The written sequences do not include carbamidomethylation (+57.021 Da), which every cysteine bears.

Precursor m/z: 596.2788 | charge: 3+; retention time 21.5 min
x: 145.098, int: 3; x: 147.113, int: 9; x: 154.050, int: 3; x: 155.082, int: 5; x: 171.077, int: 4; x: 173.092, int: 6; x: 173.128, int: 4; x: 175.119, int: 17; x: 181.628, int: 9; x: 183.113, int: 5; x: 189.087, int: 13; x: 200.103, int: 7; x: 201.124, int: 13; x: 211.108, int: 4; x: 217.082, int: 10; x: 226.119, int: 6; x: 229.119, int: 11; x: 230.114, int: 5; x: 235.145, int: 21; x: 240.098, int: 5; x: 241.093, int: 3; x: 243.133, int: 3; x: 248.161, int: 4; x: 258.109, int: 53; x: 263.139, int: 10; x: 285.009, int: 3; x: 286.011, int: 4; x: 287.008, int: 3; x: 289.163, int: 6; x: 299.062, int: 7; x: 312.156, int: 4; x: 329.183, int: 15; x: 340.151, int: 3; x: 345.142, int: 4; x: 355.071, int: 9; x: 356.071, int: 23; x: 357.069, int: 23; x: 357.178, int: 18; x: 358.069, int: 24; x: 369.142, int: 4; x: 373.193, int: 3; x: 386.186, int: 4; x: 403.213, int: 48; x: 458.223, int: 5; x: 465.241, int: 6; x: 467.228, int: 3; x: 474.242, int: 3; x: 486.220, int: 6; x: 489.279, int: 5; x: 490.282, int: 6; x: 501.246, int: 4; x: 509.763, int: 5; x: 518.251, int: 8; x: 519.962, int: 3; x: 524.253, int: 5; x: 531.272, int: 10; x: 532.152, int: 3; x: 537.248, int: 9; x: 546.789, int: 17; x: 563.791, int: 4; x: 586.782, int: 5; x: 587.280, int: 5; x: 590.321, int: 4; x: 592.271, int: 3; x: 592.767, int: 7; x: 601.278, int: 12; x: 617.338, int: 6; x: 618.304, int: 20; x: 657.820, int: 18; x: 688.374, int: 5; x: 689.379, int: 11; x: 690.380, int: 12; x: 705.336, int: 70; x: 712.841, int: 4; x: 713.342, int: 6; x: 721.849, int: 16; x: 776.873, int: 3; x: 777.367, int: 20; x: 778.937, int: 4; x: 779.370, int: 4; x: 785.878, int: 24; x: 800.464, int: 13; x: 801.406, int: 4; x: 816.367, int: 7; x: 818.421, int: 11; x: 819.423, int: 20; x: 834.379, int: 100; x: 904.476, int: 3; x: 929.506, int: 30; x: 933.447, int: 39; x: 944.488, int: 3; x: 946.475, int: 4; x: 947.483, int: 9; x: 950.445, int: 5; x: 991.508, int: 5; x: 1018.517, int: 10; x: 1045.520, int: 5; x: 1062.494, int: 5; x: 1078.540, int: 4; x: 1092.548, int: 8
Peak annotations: 175.119 = y1 | 537.248 = y8(2+) | 601.278 = y9(2+) | 657.820 = y10(2+) | 721.849 = y11(2+) | 785.878 = y12(2+) | 524.253 = y12(3+) | 217.082 = b2 | 345.142 = b3 | 592.271 = y9-H2O(2+) | 592.767 = y9-NH3(2+) | 712.841 = y11-H2O(2+) | 713.342 = y11-NH3(2+) | 776.873 = y12-H2O(2+) | 777.367 = y12-NH3(2+) | 189.087 = a2
Candidate: SEQQLQEEEEPERR, fairly high, 90%
Elemental formula: C71H115N23O31
Calculated mass: 1785.8129 Da
Error: +0.9 ppm
Explained intensity: 16%
Protein match: RalA-binding protein 1 (Ralbp1, G3HZ30)
Another precursor seems to contribute: GAEVESSQPMR (2+, m/z 595.78): 258.109 = b3 | 357.178 = b4 | 403.213 = y3 | 486.220 = b5 | 531.272 = y4 | 618.304 = y5 | 705.336 = y6 | 834.379 = y7 | 933.447 = y8 | 1062.494 = y9

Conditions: Sample from Cricetulus griseus. Conditions of this sample: strain: CHO-K1GS (non-antibody producing); material: cell pellet; medium: CD FortiCHO with 4 mM L-glutamine; treatment: cycloheximide before harvest; dose: 100 µg/ml for 5 min; time: 96 h (exponential phase). Proteins were digested with trypsin. Instrument used: Orbitrap Eclipse. Fragmentation used: HCD.